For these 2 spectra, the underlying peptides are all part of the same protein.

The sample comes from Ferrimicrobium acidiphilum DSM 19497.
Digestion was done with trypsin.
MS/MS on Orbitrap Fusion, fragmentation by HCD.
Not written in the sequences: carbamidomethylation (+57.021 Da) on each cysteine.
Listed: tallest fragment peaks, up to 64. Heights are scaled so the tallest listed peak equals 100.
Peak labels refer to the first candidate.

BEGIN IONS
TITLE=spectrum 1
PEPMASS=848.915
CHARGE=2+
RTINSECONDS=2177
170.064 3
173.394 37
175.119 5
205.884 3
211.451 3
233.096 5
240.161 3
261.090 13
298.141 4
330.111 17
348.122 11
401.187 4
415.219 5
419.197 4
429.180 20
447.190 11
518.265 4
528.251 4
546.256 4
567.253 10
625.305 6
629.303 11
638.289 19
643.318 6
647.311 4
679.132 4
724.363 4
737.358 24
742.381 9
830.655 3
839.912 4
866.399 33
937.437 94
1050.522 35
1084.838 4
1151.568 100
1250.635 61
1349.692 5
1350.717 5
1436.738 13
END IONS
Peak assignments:
1151.57 → y10
937.44 → y8
1250.64 → y11
1050.52 → y9
866.40 → y7
737.36 → y6
429.18 → b4-H2O
638.29 → y5
330.11 → b3-H2O
1436.74 → y13
261.09 → b2
348.12 → b3
447.19 → b4
567.25 → y4
742.38 → b7-H2O
175.12 → y1
233.10 → a2
415.22 → int ESVV
419.20 → a4
518.27 → a5
528.25 → b5-H2O
546.26 → b5
647.31 → b6
839.91 → p-H2O²⁺
Call: MESVVTIAEVANYDR
Confidence: 99%

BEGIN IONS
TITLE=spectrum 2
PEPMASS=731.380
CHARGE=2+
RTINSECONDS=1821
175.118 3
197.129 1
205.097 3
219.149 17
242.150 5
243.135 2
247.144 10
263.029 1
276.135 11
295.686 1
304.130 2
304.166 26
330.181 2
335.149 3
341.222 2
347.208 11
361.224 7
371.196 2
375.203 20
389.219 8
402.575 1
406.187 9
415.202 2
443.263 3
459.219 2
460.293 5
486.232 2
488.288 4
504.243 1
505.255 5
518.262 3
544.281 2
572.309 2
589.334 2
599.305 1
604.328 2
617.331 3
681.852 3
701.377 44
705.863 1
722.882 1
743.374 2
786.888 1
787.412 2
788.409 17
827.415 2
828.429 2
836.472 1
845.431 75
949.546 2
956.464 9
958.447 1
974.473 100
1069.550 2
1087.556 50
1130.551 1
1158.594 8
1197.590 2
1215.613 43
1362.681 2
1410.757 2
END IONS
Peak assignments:
974.47 → y9
845.43 → y8
1087.56 → y10
701.38 → y6
1215.61 → y12
304.17 → b3
375.20 → b4
219.15 → a2
788.41 → y7
347.21 → a4
276.14 → int FGA
247.14 → b2
406.19 → y3
956.46 → y9-H2O
389.22 → int FGAI
1158.59 → y11
242.15 → int GAI
460.29 → a5
505.26 → y4
488.29 → b5
335.15 → y2
175.12 → y1
205.10 → int FG
617.33 → b6
681.85 → y13²⁺
827.42 → y8-H2O
589.33 → a6
1362.68 → y13
604.33 → y5
243.14 → int IE
743.37 → b8-H2O
371.20 → int GAIE
1069.55 → y10-H2O
544.28 → y10²⁺
599.31 → y12-H2O²⁺
197.13 → int PV
Call: VFGAIEGSPVVACR
Confidence: 99%

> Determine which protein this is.
ADP-dependent (S)-NAD(P)H-hydrate dehydratase (nnr, A0A0D8FWW0).

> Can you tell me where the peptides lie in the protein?
MESVVTIAEVANYDR (1-15), VFGAIEGSPVVACR (344-357).

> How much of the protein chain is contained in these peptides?
6% of the protein: 29 of 466 residues.